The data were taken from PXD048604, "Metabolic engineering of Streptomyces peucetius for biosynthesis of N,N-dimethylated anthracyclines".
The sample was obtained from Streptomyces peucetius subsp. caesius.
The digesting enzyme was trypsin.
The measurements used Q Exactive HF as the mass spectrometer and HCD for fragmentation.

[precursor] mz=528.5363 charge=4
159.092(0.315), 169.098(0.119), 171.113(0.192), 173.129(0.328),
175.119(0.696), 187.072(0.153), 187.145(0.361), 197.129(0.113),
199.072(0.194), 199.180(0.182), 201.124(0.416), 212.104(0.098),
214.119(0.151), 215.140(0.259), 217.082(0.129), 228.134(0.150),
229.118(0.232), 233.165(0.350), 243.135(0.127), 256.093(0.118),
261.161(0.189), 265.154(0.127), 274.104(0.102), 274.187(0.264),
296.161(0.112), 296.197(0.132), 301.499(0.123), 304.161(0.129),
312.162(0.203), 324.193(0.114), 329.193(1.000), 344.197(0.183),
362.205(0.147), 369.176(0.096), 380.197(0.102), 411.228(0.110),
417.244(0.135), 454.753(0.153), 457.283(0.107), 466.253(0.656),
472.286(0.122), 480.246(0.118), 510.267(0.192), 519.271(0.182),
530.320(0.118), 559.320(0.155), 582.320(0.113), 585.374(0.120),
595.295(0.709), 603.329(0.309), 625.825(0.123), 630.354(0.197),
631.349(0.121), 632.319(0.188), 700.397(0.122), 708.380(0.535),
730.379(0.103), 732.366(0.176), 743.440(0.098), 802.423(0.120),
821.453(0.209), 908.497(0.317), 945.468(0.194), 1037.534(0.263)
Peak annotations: 329.193 y3 | 595.295 y5 | 175.119 y1 | 466.253 y4 | 708.380 y6 | 201.124 int(SL) | 187.145 int(TL-CO) | 233.165 a2 | 173.129 int(SL-CO) | 908.497 y8 | 1037.534 y9 | 215.140 int(TL) | 229.118 int(VE) | 821.453 y7 | 312.162 y3-NH3 | 199.072 int(ES-H2O) | 171.113 int(LG) | 510.267 y9-H2O(2+) | 261.161 b2 | 344.197 b3-H2O | 519.271 y9(2+) | 187.072 int(GE) | 454.753 y8(2+) | 214.119 int(GGV) | 228.134 int(LGG) | 362.205 b3 | 217.082 int(ES) | 243.135 int(IE) | 625.825 y12(2+) | 256.093 int(GES-H2O) | 197.129 int(TL-H2O) | 411.228 y7(2+) | 457.283 b4-H2O | 730.379 b7-H2O | 274.104 int(GES)
Putative peptide: LFTLGESLGGVESLIEHPGR
P(correct): 99%
Modifications: none; Theoretical neutral mass: 2110.1059 Da; Precursor error: +4.8 ppm; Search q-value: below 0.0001; Source protein: Cystathionine gamma-synthase (OGH68_23175, A0ABY6ID04); Species: Streptomyces peucetius; Precursor neutral mass: 2110.116 Da; Order not shown by the fragments: L1-F2, L4-L8, G9-V11, P18-G19